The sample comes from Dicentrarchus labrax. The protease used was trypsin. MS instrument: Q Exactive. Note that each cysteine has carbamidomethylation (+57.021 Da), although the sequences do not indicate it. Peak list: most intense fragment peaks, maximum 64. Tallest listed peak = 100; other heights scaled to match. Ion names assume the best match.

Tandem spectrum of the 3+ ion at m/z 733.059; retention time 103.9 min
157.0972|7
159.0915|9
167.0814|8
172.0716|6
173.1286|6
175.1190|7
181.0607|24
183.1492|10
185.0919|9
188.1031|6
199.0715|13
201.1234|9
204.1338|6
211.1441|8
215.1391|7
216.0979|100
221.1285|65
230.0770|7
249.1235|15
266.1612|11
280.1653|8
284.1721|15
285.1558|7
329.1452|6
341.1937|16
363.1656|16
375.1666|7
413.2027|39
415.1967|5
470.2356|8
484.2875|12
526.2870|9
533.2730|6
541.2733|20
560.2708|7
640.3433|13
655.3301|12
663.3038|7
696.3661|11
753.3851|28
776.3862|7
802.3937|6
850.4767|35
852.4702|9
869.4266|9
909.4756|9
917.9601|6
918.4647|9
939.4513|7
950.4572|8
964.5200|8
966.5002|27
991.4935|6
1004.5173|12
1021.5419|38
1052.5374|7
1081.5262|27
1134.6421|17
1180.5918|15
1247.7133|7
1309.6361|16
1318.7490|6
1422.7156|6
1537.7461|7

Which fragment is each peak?
204.1338 = y2, 221.1285 = a2, 249.1235 = b2, 285.1558 = internal GNL, 341.1937 = y3, 470.2356 = y4, 533.2730 = b5, 541.2733 = y5, 640.3433 = y6, 850.4767 = y8, 950.4572 = b10, 964.5200 = y9, 1004.5173 = y10-NH3, 1021.5419 = y10, 1247.7133 = y12, 1318.7490 = y13

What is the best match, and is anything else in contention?
TFGNLSTSAAILGNPLVAEHGK
Match confidence: 0.99
Close rivals: -

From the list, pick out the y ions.
y2, y3, y4, y5, y6, y8, y9, y10, y12 and y13.

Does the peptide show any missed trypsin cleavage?
Count: 0.

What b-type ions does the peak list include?
b2, b5 and b10.